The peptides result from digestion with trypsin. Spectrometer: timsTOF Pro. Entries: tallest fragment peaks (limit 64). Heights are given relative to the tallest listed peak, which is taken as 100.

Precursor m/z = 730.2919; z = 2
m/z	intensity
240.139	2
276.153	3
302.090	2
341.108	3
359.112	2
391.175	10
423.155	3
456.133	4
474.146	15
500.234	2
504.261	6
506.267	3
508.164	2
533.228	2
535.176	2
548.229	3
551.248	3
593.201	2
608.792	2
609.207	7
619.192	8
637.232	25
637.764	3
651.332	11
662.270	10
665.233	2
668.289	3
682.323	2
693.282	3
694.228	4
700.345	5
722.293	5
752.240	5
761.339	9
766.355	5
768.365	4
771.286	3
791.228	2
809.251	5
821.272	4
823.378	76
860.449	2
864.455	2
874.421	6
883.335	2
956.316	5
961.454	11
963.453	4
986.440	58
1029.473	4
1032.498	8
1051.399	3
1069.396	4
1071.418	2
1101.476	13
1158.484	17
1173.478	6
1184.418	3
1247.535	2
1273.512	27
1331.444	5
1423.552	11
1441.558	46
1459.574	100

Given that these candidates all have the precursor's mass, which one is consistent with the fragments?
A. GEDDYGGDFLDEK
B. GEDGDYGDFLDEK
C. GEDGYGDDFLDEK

Answer: B
Totals of matched b and y ions: 13 for A, 16 for B and 14 for C.

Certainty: 99%
Peak labels: 276.153 y2+, 391.175 y3+, 504.261 y4+, 651.332 y5+, 766.355 y6+, 823.378 y7+, 986.440 y8+, 1101.476 y9+, 1158.484 y10+, 1273.512 y11+, 302.090 b3+, 359.112 b4+, 474.146 b5+, 694.228 b7+, 809.251 b8+, 956.316 b9+, 1069.396 b10+, 1184.418 b11+, 341.108 b4-H2O+, 456.133 b5-H2O+, 619.192 b6-H2O+, 791.228 b8-H2O+, 1051.399 b10-H2O+, 1459.574 prec+